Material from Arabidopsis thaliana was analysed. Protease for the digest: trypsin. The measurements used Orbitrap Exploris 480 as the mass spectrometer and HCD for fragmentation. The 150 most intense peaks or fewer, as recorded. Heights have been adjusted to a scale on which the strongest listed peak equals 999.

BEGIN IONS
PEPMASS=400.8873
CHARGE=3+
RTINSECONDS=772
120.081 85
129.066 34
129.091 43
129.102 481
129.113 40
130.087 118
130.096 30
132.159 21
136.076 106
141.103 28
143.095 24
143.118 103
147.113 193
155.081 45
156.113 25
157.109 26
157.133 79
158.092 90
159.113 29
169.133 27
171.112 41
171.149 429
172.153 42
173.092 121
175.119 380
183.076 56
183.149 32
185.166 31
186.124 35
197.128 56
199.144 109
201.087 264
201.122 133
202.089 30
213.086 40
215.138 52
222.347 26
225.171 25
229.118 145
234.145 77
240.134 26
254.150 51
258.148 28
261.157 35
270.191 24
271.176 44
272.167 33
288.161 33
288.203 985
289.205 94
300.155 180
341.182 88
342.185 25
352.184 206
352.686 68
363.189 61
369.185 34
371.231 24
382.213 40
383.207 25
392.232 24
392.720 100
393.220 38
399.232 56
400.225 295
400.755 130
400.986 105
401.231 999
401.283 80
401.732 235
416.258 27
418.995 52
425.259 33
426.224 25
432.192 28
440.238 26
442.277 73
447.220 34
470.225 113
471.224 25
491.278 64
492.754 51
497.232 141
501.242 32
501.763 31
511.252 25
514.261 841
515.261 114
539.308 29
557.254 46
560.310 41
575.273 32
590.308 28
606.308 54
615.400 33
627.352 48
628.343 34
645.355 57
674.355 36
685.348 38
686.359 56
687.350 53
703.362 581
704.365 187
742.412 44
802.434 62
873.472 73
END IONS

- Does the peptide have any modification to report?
  No, none to report.

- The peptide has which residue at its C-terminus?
  Lysine, symbol K.

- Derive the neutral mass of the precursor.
  The value is 1199.640 Da, the product of (m/z − 1.00728) and 3.

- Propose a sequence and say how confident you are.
  VVEAVPDKESK
Est. probability: 99%

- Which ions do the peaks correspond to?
  129.102: y1-H2O, 130.087: y1-NH3, 147.113: y1, 171.149: a2, 172.153: a2 M+1, 173.092: y3-H2O++, 199.144: b2, 234.145: y2, 300.155: VEA internal, 341.182: PDK internal, 342.185: PDK internal M+1, 352.184: y6++, 352.686: y6++ M+1, 363.189: y3, 371.231: a4, 392.720: y7-H2O++, 393.220: y7-H2O++ M+1, 399.232: b4, 470.225: PDKE internal, 471.224: PDKE internal M+1, 491.278: y4, 492.754: y9-H2O++, 501.763: y9++, 557.254: PDKES internal, 606.308: y5, 685.348: y6-H2O, 703.362: y6, 704.365: y6 M+1, 802.434: y7, 873.472: y8

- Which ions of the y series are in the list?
  y1, y2, y3, y4, y5, y6, y7, y8 and y9.